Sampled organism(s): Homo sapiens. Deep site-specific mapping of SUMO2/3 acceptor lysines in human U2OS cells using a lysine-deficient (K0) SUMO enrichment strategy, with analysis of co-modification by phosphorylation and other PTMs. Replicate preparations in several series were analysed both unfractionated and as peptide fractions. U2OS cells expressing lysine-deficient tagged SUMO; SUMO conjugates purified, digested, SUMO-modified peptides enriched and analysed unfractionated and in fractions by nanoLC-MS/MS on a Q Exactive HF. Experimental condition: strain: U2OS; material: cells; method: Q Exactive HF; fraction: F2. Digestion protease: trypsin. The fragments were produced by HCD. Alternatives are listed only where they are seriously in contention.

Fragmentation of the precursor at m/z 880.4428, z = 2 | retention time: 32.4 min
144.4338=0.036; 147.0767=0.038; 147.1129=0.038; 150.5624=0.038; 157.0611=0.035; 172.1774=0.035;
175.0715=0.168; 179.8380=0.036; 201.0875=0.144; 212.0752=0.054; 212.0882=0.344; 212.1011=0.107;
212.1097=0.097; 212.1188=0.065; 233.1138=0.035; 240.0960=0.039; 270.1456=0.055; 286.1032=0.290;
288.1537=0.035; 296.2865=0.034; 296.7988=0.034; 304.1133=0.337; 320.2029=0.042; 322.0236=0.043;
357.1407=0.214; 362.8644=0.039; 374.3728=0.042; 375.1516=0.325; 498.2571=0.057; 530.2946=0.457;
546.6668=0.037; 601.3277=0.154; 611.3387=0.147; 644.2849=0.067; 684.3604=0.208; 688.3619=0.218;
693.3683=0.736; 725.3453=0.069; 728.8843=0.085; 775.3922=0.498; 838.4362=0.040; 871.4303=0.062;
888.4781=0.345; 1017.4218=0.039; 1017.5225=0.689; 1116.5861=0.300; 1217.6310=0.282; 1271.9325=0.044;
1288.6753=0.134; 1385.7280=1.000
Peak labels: 147.1129 y1 +K | 530.2946 y5 | 601.3277 y6 +A | 688.3619 y7 +S | 775.3922 y8 +S | 888.4781 y9 +L | 1017.5225 y10 +E | 1116.5861 y11 +V | 1217.6310 y12 +T | 1288.6753 y13 +A | 1385.7280 y14 +P | 693.3683 y14(2+) | 728.8843 y15(2+) +A | 175.0715 b2 +SS | 304.1133 b3 +E | 375.1516 b4 +A | 644.2849 b7 +PAT | 684.3604 y14-H2O(2+) | 157.0611 b2-H2O | 286.1032 b3-H2O | 357.1407 b4-H2O | 725.3453 b8-H2O | 147.0767 a2 | 871.4303 prec-H2O(2+) | 201.0875 internal EA | 270.1456 internal PAT | 288.1537 internal LSS | 498.2571 internal PATVE | 611.3387 internal PATVEL
Plausible peptides:
1. SSEAPATVELSSAPSAQK, 99%
Modified residues: none
Calculated mass: 1758.8636 Da
Precursor error: +4.2 ppm
Share of listed intensity explained: 85%
Source protein: Transcription factor E2F7 (E2F7, Q96AV8)
Location: 577-594
Measured neutral mass: 1758.871 Da